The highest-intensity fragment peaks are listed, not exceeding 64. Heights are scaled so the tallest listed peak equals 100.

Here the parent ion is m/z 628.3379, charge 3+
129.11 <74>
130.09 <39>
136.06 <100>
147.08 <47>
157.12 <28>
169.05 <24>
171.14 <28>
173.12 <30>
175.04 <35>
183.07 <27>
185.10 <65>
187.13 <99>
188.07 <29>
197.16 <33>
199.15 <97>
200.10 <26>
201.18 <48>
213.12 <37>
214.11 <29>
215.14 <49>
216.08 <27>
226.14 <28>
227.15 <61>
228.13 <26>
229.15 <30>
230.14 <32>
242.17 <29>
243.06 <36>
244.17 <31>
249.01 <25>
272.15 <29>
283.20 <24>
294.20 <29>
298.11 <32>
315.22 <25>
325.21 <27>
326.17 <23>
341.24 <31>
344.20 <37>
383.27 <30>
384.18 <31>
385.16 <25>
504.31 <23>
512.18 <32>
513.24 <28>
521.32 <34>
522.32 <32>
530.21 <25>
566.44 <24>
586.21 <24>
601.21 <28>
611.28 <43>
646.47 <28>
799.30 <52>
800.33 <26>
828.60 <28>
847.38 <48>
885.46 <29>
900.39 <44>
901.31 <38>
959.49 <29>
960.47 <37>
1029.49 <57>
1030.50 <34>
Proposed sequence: no confident match
Observed mass: 1881.992 Da

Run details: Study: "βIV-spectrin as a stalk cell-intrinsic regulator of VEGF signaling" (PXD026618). Sample: Mus musculus. Experimental condition: material: endothelial cells. What were the spectra measured on? Orbitrap Fusion Lumos. MS2 resolution: low (0.5 m/z tolerance).